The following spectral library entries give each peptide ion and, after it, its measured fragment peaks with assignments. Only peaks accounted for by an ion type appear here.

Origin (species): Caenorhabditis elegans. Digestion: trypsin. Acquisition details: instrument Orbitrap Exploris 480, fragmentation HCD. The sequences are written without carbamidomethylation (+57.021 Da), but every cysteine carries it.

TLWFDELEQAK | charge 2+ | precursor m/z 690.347
(120.080, 26) (imm F)
(129.101, 12) (y1-H2O)
(147.112, 11) (y1)
(159.091, 100) (imm W)
(187.143, 96) (a2)
(201.123, 10) (y2-NH3)
(215.138, 32) (b2)
(243.132, 13) (EL internal)
(245.075, 7) (DE internal)
(346.206, 11) (y3)
(457.230, 7) (y4-H2O)
(475.249, 11) (y4)
(505.227, 7) (FDEL internal)
(574.768, 12) (y9-NH3++)
(588.324, 10) (y5)
(717.376, 17) (y6)
(832.400, 41) (y7)
(979.464, 57) (y8)
(1165.539, 43) (y9)
Est. probability: 99%

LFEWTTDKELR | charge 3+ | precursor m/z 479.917
(120.080, 100) (imm F)
(159.091, 34) (imm W)
(175.118, 25) (y1)
(233.164, 56) (a2)
(261.158, 13) (b2)
(288.134, 21) (WT internal)
(288.201, 21) (y2)
(316.127, 9) (EW internal)
(417.245, 9) (y3)
(431.732, 16) (y7++)
(516.263, 9) (y8-NH3++)
(524.772, 30) (y8++)
(545.335, 14) (y4)
(580.286, 35) (y9-H2O++)
(589.297, 31) (y9++)
(660.368, 20) (y5)
(662.827, 49) (y10++)
(761.414, 41) (y6)
(862.459, 46) (y7)
(1048.531, 14) (y8)
Est. probability: 99%

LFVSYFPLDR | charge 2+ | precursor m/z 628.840
(120.080, 54) (imm F)
(136.075, 19) (imm Y)
(175.118, 30) (y1)
(233.163, 84) (a2)
(261.159, 74) (b2)
(483.255, 8) (y4-NH3)
(500.280, 34) (y4)
(647.349, 27) (y5)
(810.412, 30) (y6)
(897.445, 100) (y7)
(996.514, 77) (y8)
(1143.580, 13) (y9)
Est. probability: 99%

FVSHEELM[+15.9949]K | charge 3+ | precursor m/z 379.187
(120.080, 100) (imm F)
(129.102, 33) (y1-H2O)
(130.086, 15) (y1-NH3)
(147.112, 29) (y1)
(219.148, 14) (a2)
(230.149, 2) (y2-CH4SO)
(294.146, 3) (y2)
(401.690, 13) (y6++)
(413.207, 15) (y7-CH4SO++)
(436.200, 2) (y7-H2O++)
(445.207, 19) (y7++)
(462.739, 7) (y8-CH4SO++)
(483.181, 3) (SHEE internal)
(494.741, 7) (y8++)
(536.269, 2) (y4)
(647.299, 2) (y5-H2O)
(665.315, 6) (y5)
(802.376, 2) (y6)
Est. probability: 99%